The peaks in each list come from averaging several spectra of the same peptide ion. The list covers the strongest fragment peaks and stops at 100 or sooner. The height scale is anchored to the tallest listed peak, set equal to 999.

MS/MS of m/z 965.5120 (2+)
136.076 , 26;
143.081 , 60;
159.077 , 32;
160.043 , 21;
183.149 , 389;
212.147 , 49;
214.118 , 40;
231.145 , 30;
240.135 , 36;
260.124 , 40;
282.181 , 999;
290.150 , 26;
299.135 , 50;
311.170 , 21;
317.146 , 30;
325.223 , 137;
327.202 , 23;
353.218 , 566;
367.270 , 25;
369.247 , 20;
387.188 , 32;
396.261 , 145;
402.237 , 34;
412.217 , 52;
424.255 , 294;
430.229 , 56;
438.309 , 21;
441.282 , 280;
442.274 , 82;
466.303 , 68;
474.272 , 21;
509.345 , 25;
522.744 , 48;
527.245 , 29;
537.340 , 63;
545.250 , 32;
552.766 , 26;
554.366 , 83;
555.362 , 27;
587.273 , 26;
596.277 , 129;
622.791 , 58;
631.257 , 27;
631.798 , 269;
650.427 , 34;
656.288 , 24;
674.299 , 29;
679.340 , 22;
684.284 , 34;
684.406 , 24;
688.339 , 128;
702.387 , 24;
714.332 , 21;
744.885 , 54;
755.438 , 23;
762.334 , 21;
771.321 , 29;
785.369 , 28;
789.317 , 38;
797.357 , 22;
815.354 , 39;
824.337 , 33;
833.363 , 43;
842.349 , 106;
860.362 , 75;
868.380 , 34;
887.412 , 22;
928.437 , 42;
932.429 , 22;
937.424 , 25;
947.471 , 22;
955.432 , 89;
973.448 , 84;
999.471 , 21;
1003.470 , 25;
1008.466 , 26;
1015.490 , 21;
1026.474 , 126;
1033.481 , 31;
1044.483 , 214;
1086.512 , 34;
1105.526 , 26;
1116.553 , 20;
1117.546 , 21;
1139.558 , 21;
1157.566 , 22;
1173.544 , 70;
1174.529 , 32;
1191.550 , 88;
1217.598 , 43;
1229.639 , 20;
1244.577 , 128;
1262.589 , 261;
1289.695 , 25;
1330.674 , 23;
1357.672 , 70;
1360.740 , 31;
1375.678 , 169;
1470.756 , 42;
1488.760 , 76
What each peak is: 159.077 [b2 +SA], 260.124 [b3 +T], 317.146 [b4 +G], 430.229 [b5 +L], 545.250 [b6 +D], 674.299 [b7 +E], 789.317 [b8 +D], 860.362 [b9 +A], 973.448 [b10 +L], 1044.483 [b11 +A], 1191.550 [b12 +F], 1262.589 [b13 +A], 1375.678 [b14 +L], 1488.760 [b15 +L], 143.081 [y2-H2O], 214.118 [y3-H2O], 327.202 [y4-H2O], 299.135 [b4-H2O], 412.217 [b5-H2O], 527.245 [b6-H2O], 656.288 [b7-H2O], 771.321 [b8-H2O], 842.349 [b9-H2O], 955.432 [b10-H2O], 1026.474 [b11-H2O], 1173.544 [b12-H2O], 1244.577 [b13-H2O], 1357.672 [b14-H2O], 1470.756 [b15-H2O], 402.237 [a5], 282.181 [internal PLA], 290.150 [internal AFA], 353.218 [internal PLAA], 387.188 [internal TGLD], 1174.529 [b12-H2O iso1]
ID: SATGLDEDALAFALLPLAAA, firm
PTMs: none; Elemental formula: C87H140N20O29; Calculated monoisotopic mass: 1929.0095 Da; Bonds covered: 14 of 19; Species: Escherichia coli

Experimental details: Sample origin: Escherichia coli. The fragments were produced by HCD.